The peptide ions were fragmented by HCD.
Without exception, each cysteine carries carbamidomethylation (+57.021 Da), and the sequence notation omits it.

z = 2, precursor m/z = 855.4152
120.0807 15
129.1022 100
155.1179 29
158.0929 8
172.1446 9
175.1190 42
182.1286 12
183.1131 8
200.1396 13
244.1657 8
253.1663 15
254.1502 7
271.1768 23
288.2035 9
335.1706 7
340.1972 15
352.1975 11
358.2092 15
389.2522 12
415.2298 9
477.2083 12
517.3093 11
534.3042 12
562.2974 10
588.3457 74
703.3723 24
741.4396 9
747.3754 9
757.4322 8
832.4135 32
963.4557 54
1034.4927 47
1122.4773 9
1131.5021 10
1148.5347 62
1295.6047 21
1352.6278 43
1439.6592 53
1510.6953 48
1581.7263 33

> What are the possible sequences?
KAASGFNAMEDAQTLR 0.99

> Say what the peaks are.
* 120.0807 = immonium F
* 158.0929 = y1-NH3
* 172.1446 = a2
* 175.1190 = y1
* 182.1286 = b2-H2O
* 183.1131 = b2-NH3
* 200.1396 = b2
* 253.1663 = b3-H2O
* 254.1502 = b3-NH3
* 271.1768 = b3
* 288.2035 = y2
* 340.1972 = b4-H2O
* 358.2092 = b4
* 389.2522 = y3
* 415.2298 = b5
* 517.3093 = y4
* 534.3042 = a6
* 562.2974 = b6
* 588.3457 = y5
* 703.3723 = y6
* 747.3754 = b8
* 832.4135 = y7
* 963.4557 = y8
* 1034.4927 = y9
* 1131.5021 = y10-NH3
* 1148.5347 = y10
* 1295.6047 = y11
* 1352.6278 = y12
* 1439.6592 = y13
* 1510.6953 = y14
* 1581.7263 = y15

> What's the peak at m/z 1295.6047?
m/z 1295.6047 = y11; the last 11 residues (FNAMEDAQTLR), charge 1+.

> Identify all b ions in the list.
b2, b3, b4, b5, b6 and b8.

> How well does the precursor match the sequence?
Compared with the calculated m/z (855.4174), the error amounts to -2.6 ppm.

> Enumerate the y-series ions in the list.
y1, y2, y3, y4, y5, y6, y7, y8, y9, y10, y11, y12, y13, y14 and y15.